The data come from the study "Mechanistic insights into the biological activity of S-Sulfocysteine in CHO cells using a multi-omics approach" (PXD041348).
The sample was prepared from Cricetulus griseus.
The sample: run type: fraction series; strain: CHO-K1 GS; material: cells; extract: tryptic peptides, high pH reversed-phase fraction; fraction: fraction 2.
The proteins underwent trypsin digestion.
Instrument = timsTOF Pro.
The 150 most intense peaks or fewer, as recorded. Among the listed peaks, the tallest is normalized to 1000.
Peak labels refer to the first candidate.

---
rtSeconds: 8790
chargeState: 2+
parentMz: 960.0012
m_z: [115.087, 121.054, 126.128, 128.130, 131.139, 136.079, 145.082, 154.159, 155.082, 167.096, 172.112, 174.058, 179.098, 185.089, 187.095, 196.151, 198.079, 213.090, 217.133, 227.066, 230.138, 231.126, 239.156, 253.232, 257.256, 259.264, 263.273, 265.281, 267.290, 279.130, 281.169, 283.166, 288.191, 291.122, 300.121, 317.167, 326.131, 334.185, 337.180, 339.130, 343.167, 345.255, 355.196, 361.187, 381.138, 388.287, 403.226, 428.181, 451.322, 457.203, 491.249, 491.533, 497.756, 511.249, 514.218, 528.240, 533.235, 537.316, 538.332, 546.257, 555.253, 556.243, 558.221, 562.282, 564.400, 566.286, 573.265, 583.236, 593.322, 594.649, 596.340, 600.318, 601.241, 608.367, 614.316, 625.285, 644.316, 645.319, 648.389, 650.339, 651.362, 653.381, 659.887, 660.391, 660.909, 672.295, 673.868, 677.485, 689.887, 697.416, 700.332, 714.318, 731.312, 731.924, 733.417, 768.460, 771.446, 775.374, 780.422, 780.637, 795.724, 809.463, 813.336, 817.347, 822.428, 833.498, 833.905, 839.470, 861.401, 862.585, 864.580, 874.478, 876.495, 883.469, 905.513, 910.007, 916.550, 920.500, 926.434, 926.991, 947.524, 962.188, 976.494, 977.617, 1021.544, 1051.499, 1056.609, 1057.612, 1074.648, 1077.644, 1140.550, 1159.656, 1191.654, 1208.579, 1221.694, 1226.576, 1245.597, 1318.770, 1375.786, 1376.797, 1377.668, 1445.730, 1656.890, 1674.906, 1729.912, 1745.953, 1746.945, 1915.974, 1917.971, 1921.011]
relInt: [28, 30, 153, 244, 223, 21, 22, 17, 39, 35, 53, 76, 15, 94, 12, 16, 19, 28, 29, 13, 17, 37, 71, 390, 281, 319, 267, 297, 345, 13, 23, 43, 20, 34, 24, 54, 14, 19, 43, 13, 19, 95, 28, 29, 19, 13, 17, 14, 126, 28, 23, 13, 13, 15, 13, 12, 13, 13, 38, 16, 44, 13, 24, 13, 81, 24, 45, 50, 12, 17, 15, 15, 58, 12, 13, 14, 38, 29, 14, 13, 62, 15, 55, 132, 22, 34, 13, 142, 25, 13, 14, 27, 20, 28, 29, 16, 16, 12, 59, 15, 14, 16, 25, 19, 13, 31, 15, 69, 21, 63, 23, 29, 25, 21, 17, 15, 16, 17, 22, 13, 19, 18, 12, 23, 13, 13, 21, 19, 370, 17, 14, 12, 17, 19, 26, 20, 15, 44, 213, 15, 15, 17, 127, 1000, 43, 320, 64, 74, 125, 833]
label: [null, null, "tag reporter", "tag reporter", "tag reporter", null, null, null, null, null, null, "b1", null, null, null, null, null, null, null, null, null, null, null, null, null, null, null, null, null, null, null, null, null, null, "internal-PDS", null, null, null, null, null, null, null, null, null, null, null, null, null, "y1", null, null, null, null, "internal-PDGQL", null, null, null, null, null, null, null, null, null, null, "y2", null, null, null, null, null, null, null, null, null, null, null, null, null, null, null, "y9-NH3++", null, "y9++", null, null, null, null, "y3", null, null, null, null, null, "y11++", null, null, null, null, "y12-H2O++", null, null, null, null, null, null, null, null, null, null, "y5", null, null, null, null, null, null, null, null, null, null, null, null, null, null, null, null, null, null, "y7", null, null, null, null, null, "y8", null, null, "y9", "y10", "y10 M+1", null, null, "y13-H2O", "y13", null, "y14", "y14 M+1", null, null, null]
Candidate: [Acetyl]-MAPDSGPFPDGQLLK[TMTpro], very strong, 99%
Formula: C80[13C]7H136N18[15N]2O26S | Theoretical neutral mass: 1917.9831 Da | Error: +2.5 ppm | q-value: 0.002 | Neutral mass: 1917.988 Da | Residues whose order the peaks leave open: P3-D4, P9-D10, G11-Q12